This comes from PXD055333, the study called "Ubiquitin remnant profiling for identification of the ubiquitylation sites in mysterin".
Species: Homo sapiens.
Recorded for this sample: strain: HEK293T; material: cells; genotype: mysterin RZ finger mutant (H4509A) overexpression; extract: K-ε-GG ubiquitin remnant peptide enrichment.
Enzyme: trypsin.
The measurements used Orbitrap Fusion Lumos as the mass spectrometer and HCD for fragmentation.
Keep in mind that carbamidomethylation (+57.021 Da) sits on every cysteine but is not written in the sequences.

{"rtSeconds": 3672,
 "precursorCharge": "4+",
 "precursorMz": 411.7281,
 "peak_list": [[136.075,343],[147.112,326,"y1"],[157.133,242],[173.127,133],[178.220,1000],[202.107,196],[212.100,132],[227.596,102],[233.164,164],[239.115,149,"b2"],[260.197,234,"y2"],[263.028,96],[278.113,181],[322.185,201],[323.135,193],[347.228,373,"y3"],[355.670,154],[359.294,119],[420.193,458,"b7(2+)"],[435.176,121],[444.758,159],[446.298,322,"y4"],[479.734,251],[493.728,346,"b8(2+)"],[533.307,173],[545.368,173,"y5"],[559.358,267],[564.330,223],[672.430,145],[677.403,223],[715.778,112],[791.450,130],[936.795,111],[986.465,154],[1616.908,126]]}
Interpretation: THFTHSQFIVVSLK
Confidence in the match: high, 99%
Theoretical neutral mass: 1642.8831 Da
Intensity explained: 30%
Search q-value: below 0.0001
Protein: Structural maintenance of chromosomes protein 2 (SMC2, O95347)
Residues: 1133-1146
Observed mass: 1642.883 Da